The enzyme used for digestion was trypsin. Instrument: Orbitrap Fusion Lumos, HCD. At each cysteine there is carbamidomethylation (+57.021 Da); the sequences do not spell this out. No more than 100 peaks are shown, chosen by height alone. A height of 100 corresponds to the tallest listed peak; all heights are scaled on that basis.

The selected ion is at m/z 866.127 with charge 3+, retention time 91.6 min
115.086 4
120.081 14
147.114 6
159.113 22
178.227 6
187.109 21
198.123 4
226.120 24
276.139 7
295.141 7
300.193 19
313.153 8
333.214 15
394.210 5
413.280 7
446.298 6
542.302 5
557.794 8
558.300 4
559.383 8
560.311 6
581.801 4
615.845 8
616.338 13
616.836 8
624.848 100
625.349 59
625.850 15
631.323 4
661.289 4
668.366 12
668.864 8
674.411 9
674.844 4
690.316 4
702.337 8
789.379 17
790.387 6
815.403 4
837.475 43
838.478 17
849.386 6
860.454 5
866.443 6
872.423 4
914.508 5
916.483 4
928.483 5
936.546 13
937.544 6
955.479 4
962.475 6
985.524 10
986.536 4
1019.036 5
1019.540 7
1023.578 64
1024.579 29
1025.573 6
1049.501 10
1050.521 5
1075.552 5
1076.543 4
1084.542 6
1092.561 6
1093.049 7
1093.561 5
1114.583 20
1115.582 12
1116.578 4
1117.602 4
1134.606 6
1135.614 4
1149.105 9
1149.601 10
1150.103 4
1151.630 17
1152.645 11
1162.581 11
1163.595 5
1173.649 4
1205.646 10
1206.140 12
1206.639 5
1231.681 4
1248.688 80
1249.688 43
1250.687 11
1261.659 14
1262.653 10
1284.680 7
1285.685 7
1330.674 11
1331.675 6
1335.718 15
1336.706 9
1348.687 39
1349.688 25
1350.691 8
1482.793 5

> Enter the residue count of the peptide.
Residues: 23.

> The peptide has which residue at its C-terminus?
K, lysine.

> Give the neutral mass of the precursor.
2595.359 Da = 3 × (m/z − 1.00728).

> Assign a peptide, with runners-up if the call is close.
SVLLM[Oxidation]KPEAEFSPQSVYN[Deamidated]LLSVK - high

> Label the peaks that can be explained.
624.848  y11++
1248.688  y11+
1023.578  y9+
625.349  y11++ iso1
837.475  y7+
1249.688  y11+ iso1
1348.687  b12+
1024.579  y9+ iso1
1349.688  b12+ iso1
226.120  internal PQ
159.113  a2+
187.109  b2+
1114.583  b10+
300.193  b3+
1151.630  y10+
838.478  y7+ iso1
333.214  y3+
1335.718  y12+
625.850  y11++ iso2
120.081  imm(F)
1261.659  b11+
936.546  y8+
616.338  y11-NH3++
1115.582  b10+ iso1
1206.140  y21++ iso1
668.366  y12++
1250.687  y11+ iso2
1330.674  b12-H2O+
1149.601  y20++ iso1
1205.646  y21++
1262.653  b11+ iso1
1149.105  y20++
674.411  y6+
668.864  y12++ iso1
313.153  internal SPQ
615.845  y11-H2O++
616.836  y11-NH3++ iso1
559.383  y5+
557.794  b10++
1350.691  b12+ iso2
295.141  internal SPQ-H2O
413.280  b4+
276.139  internal M[Oxidation]K
1019.540  y18++ iso1
1134.606  y10-NH3+
560.311  b5+
937.544  y8+ iso1
1025.573  y9+ iso2
147.114  y1+
1092.561  y19++
1331.675  b12-H2O+ iso1
446.298  y4+
1206.639  y21++ iso2
1482.793  y13+
1019.036  y18++
542.302  b5-H2O+
914.508  b8+
661.289  internal PEAEFS
198.123  internal PQ-CO
558.300  b10++ iso1
674.844  b12++
1135.614  y10-NH3+ iso1
1116.578  b10+ iso2
1150.103  y20++ iso2
631.323  b11++
690.316  internal PQSVYN[Deamidated]

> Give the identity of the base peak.
The m/z 624.848 peak is y11++, meaning the last 11 residues (PQSVYNLLSVK), charge 2+.

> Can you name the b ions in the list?
b2, b3, b4, b5, b8, b10, b11 and b12.

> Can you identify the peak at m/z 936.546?
m/z 936.546, ion y8+, the last 8 residues (VYNLLSVK), charge 1+.